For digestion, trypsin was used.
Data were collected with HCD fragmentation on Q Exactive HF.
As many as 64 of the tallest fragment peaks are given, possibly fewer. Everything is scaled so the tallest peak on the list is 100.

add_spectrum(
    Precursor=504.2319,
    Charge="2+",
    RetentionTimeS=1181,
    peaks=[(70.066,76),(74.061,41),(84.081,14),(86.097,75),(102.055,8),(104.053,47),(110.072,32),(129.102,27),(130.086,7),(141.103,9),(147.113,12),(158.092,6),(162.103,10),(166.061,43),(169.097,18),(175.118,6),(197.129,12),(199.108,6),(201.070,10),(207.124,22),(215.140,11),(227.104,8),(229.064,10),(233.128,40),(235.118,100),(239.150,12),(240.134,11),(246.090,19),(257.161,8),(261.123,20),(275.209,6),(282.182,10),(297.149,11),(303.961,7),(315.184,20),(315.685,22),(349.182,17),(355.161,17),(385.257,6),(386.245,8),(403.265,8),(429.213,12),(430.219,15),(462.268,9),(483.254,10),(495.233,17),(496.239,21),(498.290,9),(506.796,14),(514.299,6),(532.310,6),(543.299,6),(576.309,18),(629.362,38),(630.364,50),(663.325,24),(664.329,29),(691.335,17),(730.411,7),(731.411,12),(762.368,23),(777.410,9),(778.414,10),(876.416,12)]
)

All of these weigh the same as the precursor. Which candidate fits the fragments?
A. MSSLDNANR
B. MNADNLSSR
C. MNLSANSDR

Which one? B, MNADNLSSR.

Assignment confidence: high, 99%
Ion assignments: immonium L/I 86.097 | immonium M 104.053 | y1-NH3 158.092 | y1 175.118 | b2-NH3 229.064 | b2 246.090 | y3 349.182 | y4 462.268 | y5 576.309 | y6 691.335 | y7 762.368 | y8 876.416